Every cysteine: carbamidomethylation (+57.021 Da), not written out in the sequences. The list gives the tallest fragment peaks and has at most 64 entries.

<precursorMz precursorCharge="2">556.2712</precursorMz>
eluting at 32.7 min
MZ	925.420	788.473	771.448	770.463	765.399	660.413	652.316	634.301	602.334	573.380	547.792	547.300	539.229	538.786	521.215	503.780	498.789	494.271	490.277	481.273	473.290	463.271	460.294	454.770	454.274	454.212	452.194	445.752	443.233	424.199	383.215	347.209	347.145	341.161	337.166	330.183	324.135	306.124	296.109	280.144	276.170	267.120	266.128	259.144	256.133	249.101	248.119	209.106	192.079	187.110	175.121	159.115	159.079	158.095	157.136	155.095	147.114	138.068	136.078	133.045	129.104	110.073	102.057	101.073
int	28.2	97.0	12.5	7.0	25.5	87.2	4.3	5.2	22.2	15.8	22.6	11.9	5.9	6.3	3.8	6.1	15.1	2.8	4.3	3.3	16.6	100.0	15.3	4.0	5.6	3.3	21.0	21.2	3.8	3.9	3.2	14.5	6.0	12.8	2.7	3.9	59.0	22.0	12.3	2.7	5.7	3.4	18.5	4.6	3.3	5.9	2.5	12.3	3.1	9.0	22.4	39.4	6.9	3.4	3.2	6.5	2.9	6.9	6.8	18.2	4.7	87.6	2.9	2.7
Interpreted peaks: 101.073: imm. Q, 102.057: imm. E, 133.045: imm. C(cam), 136.078: imm. Y, 158.095: y1-NH3, 159.115: a2, 175.121: y1, 187.110: b2, 347.145: b3, 454.212: y7-H2O²⁺, 473.290: y4, 602.334: y5, 765.399: y6
Match: SVCYEGQIR, 99%
Molecular formula: C46H74N14O16S
Intensity explained: 18%
Backbone bonds with an ion: 5 of 8
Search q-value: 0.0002
Measured neutral mass: 1110.528 Da
Stretches of unproven order: S1-V2, G6-I8
Probable co-eluting peptide: DAHQSLLATR (2+), giving 276.170: y2, 324.135: b3, 347.209: y3, 452.194: b4, 460.294: y4, 539.229: b5, 573.380: y5, 652.316: b6, 660.413: y6, 788.473: y7

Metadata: The sample: material: bacterial cells; medium: meat simulation medium; time: exponential growth phase. For digestion, trypsin was used. Mass spectrometer: Q Exactive HF-X. Fragmentation method: HCD.